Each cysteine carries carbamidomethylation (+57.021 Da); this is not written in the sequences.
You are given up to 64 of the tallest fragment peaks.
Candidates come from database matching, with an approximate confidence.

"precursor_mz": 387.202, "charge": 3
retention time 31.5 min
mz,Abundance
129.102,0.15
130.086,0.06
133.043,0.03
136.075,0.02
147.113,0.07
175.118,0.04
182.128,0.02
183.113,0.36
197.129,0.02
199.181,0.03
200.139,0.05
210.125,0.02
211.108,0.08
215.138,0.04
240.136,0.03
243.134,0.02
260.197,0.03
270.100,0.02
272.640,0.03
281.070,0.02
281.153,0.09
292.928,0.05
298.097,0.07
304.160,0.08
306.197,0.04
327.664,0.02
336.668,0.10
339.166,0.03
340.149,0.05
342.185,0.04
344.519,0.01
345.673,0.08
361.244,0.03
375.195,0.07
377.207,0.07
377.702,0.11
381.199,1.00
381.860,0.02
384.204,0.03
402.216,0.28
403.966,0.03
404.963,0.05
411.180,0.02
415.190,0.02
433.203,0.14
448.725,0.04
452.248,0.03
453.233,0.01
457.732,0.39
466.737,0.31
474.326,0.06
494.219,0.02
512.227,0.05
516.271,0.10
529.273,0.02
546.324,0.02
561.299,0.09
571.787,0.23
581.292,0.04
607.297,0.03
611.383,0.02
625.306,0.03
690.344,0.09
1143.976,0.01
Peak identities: 175.118 (y1), 304.160 (y2), 433.203 (y3), 561.299 (y4), 281.153 (y4++), 690.344 (y5), 345.673 (y5++), 402.216 (y6++), 466.737 (y7++), 516.271 (y8++), 344.519 (y8+++), 415.190 (y3-H2O), 272.640 (y4-NH3++), 336.668 (y5-H2O++), 457.732 (y7-H2O++), 210.125 (b2-H2O), 211.108 (b2-NH3), 339.166 (b3-H2O), 340.149 (b3-NH3), 452.248 (b4-H2O), 453.233 (b4-NH3), 581.292 (b5-H2O), 200.139 (a2), 381.199 (precursor-H2O+++), 215.138 (int EL-CO), 243.134 (int EL)
Leading candidate: QVELEKEER (confidence 99%)
Monoisotopic mass: 1158.5881 Da
Share of listed intensity explained: 61%
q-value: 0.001
Protein: U2 snRNP component prp10 (prp10, Q10178)
Residues: 181-189
Organism: Schizosaccharomyces pombe
Precursor neutral mass: 1158.584 Da
Order not fixed by the main ion series: none

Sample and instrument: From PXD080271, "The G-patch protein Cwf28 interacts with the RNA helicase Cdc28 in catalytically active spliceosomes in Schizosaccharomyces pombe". This one is from Schizosaccharomyces pombe. The sample: strain: h- cwf28-TAP::KanMX4; genotype: Cwf28 C-terminally TAP-tagged; material: tandem affinity purification eluate from cells; treatment: bait: Cwf28-TAP; medium: YE + 5S, 32 °C; extract: tandem affinity purification, tryptic digest. The protease used was trypsin. Which instrument and fragmentation? LTQ Orbitrap Elite and HCD.